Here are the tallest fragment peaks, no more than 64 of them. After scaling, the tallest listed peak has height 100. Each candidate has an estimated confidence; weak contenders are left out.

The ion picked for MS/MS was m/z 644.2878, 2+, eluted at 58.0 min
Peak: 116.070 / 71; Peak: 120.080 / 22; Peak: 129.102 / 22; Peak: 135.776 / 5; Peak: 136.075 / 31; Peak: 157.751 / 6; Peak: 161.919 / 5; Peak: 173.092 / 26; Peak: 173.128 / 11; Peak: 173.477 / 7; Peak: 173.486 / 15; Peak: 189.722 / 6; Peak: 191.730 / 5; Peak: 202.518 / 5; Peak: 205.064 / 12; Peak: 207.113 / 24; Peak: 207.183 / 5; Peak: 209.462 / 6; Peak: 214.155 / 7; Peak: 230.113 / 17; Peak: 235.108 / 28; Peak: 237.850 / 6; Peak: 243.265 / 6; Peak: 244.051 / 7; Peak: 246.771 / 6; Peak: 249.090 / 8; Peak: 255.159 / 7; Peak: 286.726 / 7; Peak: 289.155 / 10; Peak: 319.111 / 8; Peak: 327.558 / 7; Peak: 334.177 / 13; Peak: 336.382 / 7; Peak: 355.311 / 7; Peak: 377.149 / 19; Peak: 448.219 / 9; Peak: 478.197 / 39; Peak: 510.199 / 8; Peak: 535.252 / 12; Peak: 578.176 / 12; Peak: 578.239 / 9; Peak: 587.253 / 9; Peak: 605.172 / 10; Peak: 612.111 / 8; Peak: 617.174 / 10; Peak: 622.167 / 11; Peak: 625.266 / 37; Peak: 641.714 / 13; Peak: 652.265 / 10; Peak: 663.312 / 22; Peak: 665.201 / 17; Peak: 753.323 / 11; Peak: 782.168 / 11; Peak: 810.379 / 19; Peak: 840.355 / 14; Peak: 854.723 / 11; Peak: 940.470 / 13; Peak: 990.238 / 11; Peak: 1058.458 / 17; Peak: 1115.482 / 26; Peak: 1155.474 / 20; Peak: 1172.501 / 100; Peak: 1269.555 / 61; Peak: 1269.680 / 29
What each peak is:
116.070 → y1+
120.080 → imm. F
136.075 → imm. Y
173.092 → y2+
205.064 → int. M[Oxidation]G
207.113 → a2+
230.113 → y3+
235.108 → b2+
249.090 → int. TM[Oxidation]
334.177 → b3+
377.149 → y4+
448.219 → b4+
478.197 → y5+
535.252 → b5+
625.266 → y6+
663.312 → b6+
753.323 → y7+
810.379 → b7+
840.355 → y8+
1058.458 → b9+
1115.482 → b10+
1155.474 → b11-NH3+
1172.501 → b11+
Peptide: YAVNSQFTM[Oxidation]GGP
Certainty: secure, 99%
Modifications: oxidation on M9; Precursor error: +0.7 ppm; Share of listed intensity explained: 58%; From protein: Histone-arginine methyltransferase CARM1 (CARM1, Q86X55); Position in protein: 578-589; Neutral mass: 1286.561 Da; Order not shown by the fragments: Y1-A2

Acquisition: The sample was sourced from Homo sapiens. Conditions of this sample: run type: fraction series; strain: SK-N-MC expressing HLA-A*02:01; material: cells; health: Ewing sarcoma; treatment: untreated; extract: HLA class I peptides (bb7.2 immunoprecipitation); fraction: 9. The samples were not digested with a protease. Data were collected on Orbitrap Fusion.